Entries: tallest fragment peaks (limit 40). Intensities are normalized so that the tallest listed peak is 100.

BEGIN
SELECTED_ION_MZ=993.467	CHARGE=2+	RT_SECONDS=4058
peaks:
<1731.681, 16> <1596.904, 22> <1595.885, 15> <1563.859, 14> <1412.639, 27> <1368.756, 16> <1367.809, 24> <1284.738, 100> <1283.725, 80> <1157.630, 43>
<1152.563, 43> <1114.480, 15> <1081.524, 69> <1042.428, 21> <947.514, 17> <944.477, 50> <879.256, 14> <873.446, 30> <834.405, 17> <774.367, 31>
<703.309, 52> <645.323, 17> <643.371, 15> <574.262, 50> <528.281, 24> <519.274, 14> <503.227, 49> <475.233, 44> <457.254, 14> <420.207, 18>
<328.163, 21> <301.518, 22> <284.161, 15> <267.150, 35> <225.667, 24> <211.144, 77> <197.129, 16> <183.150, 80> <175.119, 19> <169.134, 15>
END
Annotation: 175.119 y1, 328.163 a3, 475.233 a4, 503.227 b4, 574.262 b5, 645.323 y6, 703.309 b6, 774.367 y7, 873.446 y8, 944.477 y9, 1042.428 b9, 1081.524 y10, 1152.563 y11, 1412.639 y13
Proposed peptides: {"[Gln->pyro-Glu]-QPFFAEMAHAVEQAAAER": 0.99}
Mods: cyclisation to pyroglutamate on the N-terminus | Chemical formula: C88H128N24O27S | Intensity explained: 41% | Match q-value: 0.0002 | Protein: LacI family transcriptional regulator (OGH68_16915, A0ABY6I7P5) | Protein positions: 74-91 | Protein's organism: Streptomyces peucetius | Measured neutral mass: 1984.919 Da | Residues whose order the peaks leave open: Q1-F4, Q13-E17

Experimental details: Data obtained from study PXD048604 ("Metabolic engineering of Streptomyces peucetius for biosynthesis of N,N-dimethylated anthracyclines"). Organism of origin: Streptomyces peucetius subsp. caesius. The proteins were cleaved with trypsin. Fragmentation by HCD; spectra measured on Q Exactive HF.